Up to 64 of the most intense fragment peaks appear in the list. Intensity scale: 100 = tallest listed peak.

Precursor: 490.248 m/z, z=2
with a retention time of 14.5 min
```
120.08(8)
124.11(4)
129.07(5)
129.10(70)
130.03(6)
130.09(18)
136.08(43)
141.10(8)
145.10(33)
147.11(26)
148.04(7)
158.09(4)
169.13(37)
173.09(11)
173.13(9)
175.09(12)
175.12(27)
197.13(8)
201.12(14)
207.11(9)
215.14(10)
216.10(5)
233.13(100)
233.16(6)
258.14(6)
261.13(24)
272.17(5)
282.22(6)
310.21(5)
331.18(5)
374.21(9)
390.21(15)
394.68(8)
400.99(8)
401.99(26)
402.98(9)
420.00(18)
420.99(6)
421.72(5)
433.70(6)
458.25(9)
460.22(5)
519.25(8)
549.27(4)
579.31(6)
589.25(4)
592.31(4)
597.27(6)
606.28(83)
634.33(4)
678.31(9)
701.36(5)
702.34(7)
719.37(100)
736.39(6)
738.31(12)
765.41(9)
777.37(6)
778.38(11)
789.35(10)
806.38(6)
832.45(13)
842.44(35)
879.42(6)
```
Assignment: M(+15.99)IISETNR
Confidence in the match: 99%
PTMs: oxidation on M1
Calculated monoisotopic mass: 978.4804 Da
Matched intensity: 42%
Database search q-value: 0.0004
Taxon: Arabidopsis thaliana
Residues whose order the peaks leave open: T6-N7
Explained peaks: 158.09 [y1-NH3+], 175.12 [y1+], 197.13 [b2-CH4SO+], 233.13 [a2+], 261.13 [b2+], 310.21 [b3-CH4SO+], 374.21 [b3+], 390.21 [y3+], 458.25 [parent-CH4SO++], 519.25 [y4+], 589.25 [y5-NH3+], 606.28 [y5+], 701.36 [y6-H2O+], 702.34 [y6-NH3+], 719.37 [y6+], 832.45 [y7+]

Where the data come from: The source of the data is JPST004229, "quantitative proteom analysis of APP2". Sample: Arabidopsis thaliana. Digestion protease: trypsin. The instrument was Orbitrap Exploris 480, and the fragmentation method was HCD.